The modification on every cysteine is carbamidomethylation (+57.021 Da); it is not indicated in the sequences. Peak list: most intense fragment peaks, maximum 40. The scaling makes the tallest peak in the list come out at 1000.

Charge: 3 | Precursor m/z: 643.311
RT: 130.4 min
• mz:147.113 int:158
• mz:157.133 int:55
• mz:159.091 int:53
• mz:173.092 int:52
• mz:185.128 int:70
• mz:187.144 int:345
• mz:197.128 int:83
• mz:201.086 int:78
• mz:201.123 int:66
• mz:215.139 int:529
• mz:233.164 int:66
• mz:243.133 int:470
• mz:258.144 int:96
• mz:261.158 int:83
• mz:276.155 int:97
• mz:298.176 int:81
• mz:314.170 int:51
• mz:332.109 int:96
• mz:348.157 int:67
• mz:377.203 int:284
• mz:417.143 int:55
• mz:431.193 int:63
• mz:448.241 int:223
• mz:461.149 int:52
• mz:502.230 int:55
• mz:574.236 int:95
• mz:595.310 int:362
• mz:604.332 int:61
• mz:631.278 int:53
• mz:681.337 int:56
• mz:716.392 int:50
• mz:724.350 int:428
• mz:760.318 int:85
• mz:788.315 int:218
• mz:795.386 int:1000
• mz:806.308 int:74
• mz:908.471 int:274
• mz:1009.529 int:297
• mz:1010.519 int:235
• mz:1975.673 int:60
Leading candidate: LEESDMTLTLAEFATEK
Match confidence: high
Mods: none
Formula: C83H134N18O32S
Calculated mass: 1926.9132 Da
Explained intensity: 71%
Bond coverage: 10 of 16
Protein's organism: Bdellovibrio bacteriovorus
Neutral mass: 1926.911 Da
Order not fixed by the main ion series: L1-E2, E3-D5, M6-T9
Marked peaks: 795.386 = y7, 215.139 = a2, 243.133 = b2, 724.350 = y6, 595.310 = y5, 377.203 = y3, 908.471 = y8, 448.241 = y4, 788.315 = b7-18, 147.113 = y1, 276.155 = y2, 258.144 = y2-18, 332.109 = int ESD, 574.236 = b5, 201.086 = int AE, 185.128 = int LA, 348.157 = int AEF, 157.133 = int LA-28, 173.092 = int AT, 461.149 = int EESD, 314.170 = int LAE

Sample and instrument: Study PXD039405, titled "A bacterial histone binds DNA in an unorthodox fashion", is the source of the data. Conditions of this sample: organism: Bdellovibrio bacteriovorus; material: cells; extract: whole cell extract; method: Q Exactive, HCD, 120 min gradient. The proteins were cleaved with trypsin. Fragmentation | HCD.